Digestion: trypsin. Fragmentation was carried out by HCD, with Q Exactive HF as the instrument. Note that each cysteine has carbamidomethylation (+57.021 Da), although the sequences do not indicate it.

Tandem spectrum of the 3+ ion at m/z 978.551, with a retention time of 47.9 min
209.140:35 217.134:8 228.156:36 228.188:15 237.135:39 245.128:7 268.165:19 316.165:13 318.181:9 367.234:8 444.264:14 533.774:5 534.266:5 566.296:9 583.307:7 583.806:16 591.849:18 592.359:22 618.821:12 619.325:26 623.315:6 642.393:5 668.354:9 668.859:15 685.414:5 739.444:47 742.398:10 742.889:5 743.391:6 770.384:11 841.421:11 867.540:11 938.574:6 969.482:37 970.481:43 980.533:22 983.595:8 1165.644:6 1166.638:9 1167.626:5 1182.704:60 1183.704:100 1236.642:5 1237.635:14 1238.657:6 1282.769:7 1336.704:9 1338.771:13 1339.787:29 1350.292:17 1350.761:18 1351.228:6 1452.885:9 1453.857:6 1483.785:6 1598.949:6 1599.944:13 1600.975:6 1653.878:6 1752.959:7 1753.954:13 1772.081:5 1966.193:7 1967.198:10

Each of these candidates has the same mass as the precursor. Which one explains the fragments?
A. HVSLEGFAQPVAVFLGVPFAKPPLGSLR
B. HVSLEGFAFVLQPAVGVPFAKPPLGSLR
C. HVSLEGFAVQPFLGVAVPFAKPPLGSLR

(A)
Matched b and y ions by option: 19 for A, 12 for B and 12 for C.

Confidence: 99%
Matched peaks: y6+ at 642.393, y7+ +P at 739.444, y8+ +K at 867.540, y9+ +A at 938.574, y11+ +PF at 1182.704, y11++ at 591.849, y13+ +GV at 1338.771, y15+ +FL at 1598.949, b2+ +HV at 237.135, b5+ +SLE at 566.296, b6+ +G at 623.315, b7+ +F at 770.384, b8+ +A at 841.421, b9+ +Q at 969.482, b10++ +P at 533.774, b11++ +V at 583.307, b12+ +A at 1236.642, b12++ at 618.821, b13++ +V at 668.354, a2+ at 209.140, internal PVA at 268.165, internal PFA at 316.165, internal AVF at 318.181, internal PVAV at 367.234, internal PFAK at 444.264, b9+ isotope at 970.481